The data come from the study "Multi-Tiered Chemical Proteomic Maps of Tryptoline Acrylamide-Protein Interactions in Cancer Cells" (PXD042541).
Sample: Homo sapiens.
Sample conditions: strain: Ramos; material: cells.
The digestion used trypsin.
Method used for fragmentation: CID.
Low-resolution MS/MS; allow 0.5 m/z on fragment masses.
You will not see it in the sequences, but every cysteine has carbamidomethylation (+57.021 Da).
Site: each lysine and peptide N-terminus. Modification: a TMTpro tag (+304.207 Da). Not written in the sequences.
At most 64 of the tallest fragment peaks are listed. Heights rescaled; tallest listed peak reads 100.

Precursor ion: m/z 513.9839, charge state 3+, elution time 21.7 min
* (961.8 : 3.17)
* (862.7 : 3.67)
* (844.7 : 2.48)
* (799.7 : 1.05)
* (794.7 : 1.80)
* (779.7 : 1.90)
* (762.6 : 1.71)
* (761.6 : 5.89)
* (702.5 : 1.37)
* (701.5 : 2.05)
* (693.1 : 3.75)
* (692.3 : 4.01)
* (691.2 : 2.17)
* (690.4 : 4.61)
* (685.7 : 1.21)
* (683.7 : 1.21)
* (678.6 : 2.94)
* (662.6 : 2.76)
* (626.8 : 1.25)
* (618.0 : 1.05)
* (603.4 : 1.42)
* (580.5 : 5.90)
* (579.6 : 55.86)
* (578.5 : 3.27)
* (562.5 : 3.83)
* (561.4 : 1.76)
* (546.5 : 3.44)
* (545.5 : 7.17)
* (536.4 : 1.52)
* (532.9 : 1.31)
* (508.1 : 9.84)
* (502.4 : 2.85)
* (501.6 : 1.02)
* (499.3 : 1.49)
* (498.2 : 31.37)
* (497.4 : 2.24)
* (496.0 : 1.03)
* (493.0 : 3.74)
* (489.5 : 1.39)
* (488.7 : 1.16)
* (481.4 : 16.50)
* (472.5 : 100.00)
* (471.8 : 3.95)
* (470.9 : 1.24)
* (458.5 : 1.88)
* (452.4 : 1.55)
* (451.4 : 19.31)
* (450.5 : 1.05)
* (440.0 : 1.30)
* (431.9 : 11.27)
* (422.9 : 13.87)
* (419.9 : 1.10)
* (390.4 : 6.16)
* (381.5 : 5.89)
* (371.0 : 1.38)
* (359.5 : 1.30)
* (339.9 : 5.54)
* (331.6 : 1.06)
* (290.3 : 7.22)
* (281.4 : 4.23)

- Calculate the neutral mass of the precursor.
  Evaluating 3 × (m/z − 1.00728) gives 1538.930 Da.

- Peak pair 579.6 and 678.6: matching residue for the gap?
  The match is valine (V): gap 99.0, residue mass 99.1.

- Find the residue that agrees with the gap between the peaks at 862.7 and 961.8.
  A residue mass of 99.1, that of valine (V), matches the observed gap of 99.1.

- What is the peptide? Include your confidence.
  QTQVTVQK
Confidence: 99%

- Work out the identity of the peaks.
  {"y1": 451.4, "y2": 579.6, "y2^2": 290.3, "y3": 678.6, "y3^2": 339.9, "y4^2": 390.4, "b3": 662.6, "b4": 761.6, "b5": 862.7, "b5^2": 431.9, "b6": 961.8, "b6^2": 481.4, "y2-NH3": 562.5, "b5-H2O": 844.7, "b5-H2O^2": 422.9, "b6-H2O^2": 472.5, "prec-H2O^3": 508.1, "y1 13C": 452.4, "y2 13C": 580.5, "b4 13C": 762.6}